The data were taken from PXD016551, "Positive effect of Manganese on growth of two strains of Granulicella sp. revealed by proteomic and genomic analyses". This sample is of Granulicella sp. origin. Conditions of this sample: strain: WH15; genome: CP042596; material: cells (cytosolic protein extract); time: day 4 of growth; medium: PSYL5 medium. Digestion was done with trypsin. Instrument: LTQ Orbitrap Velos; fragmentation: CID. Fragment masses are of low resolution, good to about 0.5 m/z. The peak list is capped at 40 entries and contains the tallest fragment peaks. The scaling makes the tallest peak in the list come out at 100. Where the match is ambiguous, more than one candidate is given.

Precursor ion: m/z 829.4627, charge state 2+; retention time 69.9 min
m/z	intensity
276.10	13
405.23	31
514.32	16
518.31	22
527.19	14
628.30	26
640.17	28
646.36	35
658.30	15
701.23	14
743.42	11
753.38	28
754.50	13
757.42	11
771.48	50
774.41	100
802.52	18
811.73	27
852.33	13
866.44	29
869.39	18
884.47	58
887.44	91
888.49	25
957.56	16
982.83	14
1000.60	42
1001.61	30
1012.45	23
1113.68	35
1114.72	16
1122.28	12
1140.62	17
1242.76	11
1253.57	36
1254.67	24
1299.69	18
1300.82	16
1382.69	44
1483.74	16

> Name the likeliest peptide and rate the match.
TGVTGELLLQQLETR 99%

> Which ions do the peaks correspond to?
m/z 276.10: y2
m/z 405.23: y3
m/z 518.31: y4
m/z 646.36: y5
m/z 774.41: y6
m/z 887.44: y7
m/z 1000.60: y8
m/z 1113.68: y9
m/z 1242.76: y10
m/z 1299.69: y11
m/z 701.23: y12^2
m/z 658.30: b7
m/z 771.48: b8
m/z 884.47: b9
m/z 1012.45: b10
m/z 1140.62: b11
m/z 1253.57: b12
m/z 1382.69: b13
m/z 1483.74: b14
m/z 628.30: y5-18
m/z 757.42: y6-17
m/z 869.39: y7-18
m/z 527.19: b6-18
m/z 753.38: b8-18
m/z 866.44: b9-18
m/z 743.42: a8
m/z 754.50: b8-18 M+1
m/z 888.49: y7 M+1
m/z 1001.61: y8 M+1
m/z 1114.72: y9 M+1
m/z 1254.67: b12 M+1
m/z 1300.82: y11 M+1